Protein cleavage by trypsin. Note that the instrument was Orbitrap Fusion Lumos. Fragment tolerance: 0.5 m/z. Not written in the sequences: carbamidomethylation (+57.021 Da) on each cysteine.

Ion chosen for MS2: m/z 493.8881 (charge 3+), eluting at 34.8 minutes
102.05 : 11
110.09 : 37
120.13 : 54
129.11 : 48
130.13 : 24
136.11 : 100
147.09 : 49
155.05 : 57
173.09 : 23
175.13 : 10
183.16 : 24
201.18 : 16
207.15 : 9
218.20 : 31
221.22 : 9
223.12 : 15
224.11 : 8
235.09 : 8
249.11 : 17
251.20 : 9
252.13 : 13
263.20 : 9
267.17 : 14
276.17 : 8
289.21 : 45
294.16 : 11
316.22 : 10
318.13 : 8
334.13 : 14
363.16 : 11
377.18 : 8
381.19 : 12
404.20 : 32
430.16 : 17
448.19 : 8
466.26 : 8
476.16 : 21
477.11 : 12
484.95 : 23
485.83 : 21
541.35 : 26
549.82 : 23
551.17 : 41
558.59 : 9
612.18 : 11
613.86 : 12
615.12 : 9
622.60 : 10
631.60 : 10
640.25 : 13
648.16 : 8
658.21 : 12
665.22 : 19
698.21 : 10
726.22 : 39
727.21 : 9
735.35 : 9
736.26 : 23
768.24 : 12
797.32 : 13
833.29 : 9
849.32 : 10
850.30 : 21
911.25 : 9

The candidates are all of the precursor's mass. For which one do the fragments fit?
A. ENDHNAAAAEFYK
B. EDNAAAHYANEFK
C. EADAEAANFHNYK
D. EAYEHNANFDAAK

D, peptide EAYEHNANFDAAK. Match counts for b and y ions: 1 for A, 3 for B, 5 for C and 13 for D.

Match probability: 0.99
Peak annotations: y1 (147.09) | y2 (218.20) | y3 (289.21) | y4 (404.20) | y5 (551.17) | y5^2 (276.17) | y6 (665.22) | y7 (736.26) | y8 (850.30) | y10^2 (558.59) | y11^2 (640.25) | y1-H2O (129.11) | b5-H2O (612.18) | a1 (102.05) | a2 (173.09) | b2 or y2-NH3 (201.18) | imm(H) (110.09) | imm(F) (120.13) | imm(Y) (136.11)